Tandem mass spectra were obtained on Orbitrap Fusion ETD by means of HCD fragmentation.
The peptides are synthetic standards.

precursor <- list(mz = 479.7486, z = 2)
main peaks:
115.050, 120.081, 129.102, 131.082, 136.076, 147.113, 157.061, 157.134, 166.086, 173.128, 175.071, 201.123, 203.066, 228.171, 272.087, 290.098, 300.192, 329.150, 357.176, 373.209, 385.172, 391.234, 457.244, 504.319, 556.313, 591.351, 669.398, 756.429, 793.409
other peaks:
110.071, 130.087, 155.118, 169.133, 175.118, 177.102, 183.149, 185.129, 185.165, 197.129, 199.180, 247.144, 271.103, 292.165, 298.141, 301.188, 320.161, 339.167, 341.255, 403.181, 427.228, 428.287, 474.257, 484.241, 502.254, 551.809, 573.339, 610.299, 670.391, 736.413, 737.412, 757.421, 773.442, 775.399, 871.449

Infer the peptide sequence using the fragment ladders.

The precursor m/z of 479.7486 at charge 2+ translates to a neutral mass of 957.483 Da.

Beginning at water plus a proton (19.018), read the y ions from the C-terminus:
y1 166.086: +147.068 = F
y2 329.150: +163.064 = Y
y3 457.244: +128.094 = K
y4 556.313: +99.069 = V
y5 669.398: +113.085 = L/I
y6 756.429: +87.031 = S
y7 871.449: +115.020 = D
Intact peptide (MH+) less the final y ion: 87.04 = S

The b series goes from the N-terminus, and its starting value is a proton (1.007):
b2 203.066: +202.059 = a mass that would fit A + M, or D + S
b3 290.098: +87.032 = S
b4 403.181: +113.083 = L/I
b5 502.254: +99.073 = V
b7 793.409: +291.155 = a mass that would fit K + Y
Delta (MH+ - H2O - last b): 147.07 = F

SDSLVKYF matches; calculated mass 957.481 Da. The ladders do not distinguish L from I.

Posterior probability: 99%
Labelled peaks:
120.08,F immonium
136.08,Y immonium
166.09,y1
173.13,internal SL-CO
175.07,a2
201.12,internal SL
203.07,b2
228.17,internal VK
272.09,b3-H2O
290.10,b3
292.17,internal KY
300.19,internal SLV
329.15,y2
341.26,internal LVK
385.17,b4-H2O
391.23,internal VKY
403.18,b4
427.23,y7-H2O^2+
428.29,internal SLVK
457.24,y3
474.26,a5
484.24,b5-H2O
502.25,b5
504.32,internal LVKY
556.31,y4
669.40,y5
670.39,y5 isotope
756.43,y6
757.42,y6 isotope
775.40,b7-H2O
793.41,b7
871.45,y7